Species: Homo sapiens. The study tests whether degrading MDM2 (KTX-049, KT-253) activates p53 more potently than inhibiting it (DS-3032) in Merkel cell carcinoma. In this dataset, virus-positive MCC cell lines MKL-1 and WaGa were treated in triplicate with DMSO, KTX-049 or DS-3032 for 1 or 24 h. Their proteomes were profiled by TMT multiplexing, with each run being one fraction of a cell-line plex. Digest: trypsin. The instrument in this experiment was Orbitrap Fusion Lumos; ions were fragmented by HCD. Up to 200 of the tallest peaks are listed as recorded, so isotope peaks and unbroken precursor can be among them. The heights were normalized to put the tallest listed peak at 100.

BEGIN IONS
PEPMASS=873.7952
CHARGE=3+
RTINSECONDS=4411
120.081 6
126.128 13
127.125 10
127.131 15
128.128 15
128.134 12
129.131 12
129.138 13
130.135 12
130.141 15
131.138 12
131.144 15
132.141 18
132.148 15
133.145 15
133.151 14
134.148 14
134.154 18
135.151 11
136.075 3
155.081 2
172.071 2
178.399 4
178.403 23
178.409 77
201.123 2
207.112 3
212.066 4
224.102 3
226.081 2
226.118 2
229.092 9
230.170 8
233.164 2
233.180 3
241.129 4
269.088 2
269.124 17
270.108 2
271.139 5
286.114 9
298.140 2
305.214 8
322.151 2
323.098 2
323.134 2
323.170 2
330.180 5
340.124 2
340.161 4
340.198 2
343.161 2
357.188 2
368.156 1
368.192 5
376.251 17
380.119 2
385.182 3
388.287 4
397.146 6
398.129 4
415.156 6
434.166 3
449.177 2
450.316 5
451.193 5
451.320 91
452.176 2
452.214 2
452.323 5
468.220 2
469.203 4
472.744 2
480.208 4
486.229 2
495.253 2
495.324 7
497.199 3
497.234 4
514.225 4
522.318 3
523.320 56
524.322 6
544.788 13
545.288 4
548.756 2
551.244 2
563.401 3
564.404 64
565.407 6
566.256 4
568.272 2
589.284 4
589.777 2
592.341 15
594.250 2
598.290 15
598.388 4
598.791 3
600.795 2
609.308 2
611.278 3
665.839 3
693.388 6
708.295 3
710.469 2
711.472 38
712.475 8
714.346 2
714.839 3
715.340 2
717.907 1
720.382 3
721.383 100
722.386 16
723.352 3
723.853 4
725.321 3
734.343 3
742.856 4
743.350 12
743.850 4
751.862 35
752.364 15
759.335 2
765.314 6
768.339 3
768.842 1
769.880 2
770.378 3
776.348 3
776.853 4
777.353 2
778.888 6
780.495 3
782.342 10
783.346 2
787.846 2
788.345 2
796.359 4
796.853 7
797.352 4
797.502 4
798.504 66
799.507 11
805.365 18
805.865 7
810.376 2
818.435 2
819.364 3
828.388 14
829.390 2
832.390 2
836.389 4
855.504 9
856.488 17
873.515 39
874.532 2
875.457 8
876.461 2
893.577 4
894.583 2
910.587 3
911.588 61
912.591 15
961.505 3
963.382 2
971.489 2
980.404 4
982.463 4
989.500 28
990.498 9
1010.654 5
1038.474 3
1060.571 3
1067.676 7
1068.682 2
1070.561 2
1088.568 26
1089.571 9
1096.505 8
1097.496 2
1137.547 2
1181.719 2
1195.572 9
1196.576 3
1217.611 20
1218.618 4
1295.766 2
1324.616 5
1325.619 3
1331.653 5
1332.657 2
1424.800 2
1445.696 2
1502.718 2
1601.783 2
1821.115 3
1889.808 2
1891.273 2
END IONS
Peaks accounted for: no ion series assigned
Peptide matches: unidentified
Neutral mass: 2618.364 Da